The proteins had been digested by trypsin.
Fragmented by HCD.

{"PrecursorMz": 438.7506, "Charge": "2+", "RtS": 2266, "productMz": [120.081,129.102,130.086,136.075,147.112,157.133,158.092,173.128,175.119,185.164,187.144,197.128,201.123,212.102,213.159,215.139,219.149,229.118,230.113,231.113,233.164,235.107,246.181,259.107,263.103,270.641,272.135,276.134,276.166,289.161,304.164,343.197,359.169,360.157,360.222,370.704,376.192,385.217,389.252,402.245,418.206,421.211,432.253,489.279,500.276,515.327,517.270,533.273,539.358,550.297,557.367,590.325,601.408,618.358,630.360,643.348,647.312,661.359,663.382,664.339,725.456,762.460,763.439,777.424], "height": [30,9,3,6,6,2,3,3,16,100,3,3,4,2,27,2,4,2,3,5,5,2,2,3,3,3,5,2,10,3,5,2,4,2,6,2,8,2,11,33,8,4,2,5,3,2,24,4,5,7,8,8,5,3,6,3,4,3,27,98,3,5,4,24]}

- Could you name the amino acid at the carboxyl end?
  Arginine, symbol R.

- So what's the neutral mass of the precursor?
  M = (m/z − 1.00728) × 2 = 875.487 Da.

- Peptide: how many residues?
  Residue count: 7.

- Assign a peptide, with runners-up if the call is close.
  {"VLFDLNR": "very strong, 99%"}

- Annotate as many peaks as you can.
  y1 = 175.119, y2 = 289.161, y3 = 402.245, y4 = 517.270, y5 = 664.339, y6 = 777.424, b2 = 213.159, y1-NH3 = 158.092, y2-NH3 = 272.135, y3-NH3 = 385.217, y5-NH3 = 647.312, a2 = 185.164, internal DL-CO = 201.123, internal DL = 229.118, internal FD-CO = 235.107, internal FD = 263.103, imm F = 120.081

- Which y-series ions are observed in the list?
  y1, y2, y3, y4, y5 and y6.

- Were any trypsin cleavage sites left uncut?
  No, none.

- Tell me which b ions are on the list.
  b2.